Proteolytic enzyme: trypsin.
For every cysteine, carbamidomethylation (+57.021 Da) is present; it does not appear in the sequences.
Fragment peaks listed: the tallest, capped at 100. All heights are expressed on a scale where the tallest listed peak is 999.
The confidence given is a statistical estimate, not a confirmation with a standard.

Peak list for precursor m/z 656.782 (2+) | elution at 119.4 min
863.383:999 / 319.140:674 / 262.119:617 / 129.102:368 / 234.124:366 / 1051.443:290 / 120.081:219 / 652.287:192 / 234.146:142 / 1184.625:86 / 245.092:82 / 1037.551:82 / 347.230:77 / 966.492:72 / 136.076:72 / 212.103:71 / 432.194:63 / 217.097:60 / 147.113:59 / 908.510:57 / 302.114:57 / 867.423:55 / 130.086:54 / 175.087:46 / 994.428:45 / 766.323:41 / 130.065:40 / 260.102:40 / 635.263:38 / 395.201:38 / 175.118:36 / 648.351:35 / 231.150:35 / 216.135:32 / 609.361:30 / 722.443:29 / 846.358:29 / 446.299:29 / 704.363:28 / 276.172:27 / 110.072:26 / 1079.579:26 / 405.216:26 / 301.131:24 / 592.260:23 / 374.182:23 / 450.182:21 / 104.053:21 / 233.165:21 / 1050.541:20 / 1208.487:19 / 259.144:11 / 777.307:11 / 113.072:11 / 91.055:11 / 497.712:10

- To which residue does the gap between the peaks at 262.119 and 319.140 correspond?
  Observed difference: 57.021. Matching residue: glycine (G). Residue mass: 57.021.

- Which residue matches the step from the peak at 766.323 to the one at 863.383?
  Gap: 97.060 | Match: proline (P) | Residue mass: 97.053

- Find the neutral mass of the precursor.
  1311.549 Da, i.e. (m/z − 1.00728) × 2.

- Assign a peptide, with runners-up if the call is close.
  NFGMPNPCGYR
Estimated confidence: 0.99

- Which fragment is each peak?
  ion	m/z
immonium M	104.053
immonium F	120.081
immonium Y	136.076
y1	175.118
int. PN	212.103
a2	234.124
b2-NH3	245.092
b2	262.119
b3-H2O	301.131
b3-NH3	302.114
b3	319.140
y3	395.201
y7²⁺	432.194
b4	450.182
y8²⁺	497.712
y5-NH3	635.263
y5	652.287
y6	766.323
y7-NH3	846.358
y7	863.383
y8	994.428
y9	1051.443
Probably mixed in: KFEGEIYVLSK, charge 2, m/z 656.86; its peaks: y1 147.113, y2 234.146, b2 276.172, y3 347.230, b3 405.216, y4 446.299, y5 609.361, b6 704.363, y6 722.443, b7 867.423, y8 908.510, b8 966.492, y9 1037.551, b9 1079.579, y10 1184.625